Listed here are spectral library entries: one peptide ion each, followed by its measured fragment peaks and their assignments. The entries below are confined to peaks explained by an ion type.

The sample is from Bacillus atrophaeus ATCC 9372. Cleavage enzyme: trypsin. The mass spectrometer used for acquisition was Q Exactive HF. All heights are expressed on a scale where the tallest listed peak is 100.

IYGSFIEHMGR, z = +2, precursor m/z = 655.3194
104.05 [9.3] (M immonium);
110.07 [16.9] (H immonium);
120.08 [14.7] (F immonium);
136.08 [64.6] (Y immonium);
175.12 [25.2] (y1);
232.14 [10.8] (y2);
249.16 [65.5] (a2);
277.15 [22.2] (b2);
334.18 [10.4] (b3);
363.18 [9.7] (y3);
500.24 [29.9] (y4);
517.25 [20.3] (y9²⁺);
598.78 [24.6] (y10²⁺);
629.28 [35.0] (y5);
646.32 [9.4] (prec-H2O²⁺);
742.36 [23.5] (y6);
889.43 [28.3] (y7);
976.46 [12.4] (y8);
1033.49 [100.0] (y9);
1196.55 [17.5] (y10)
Chance of being right: 0.99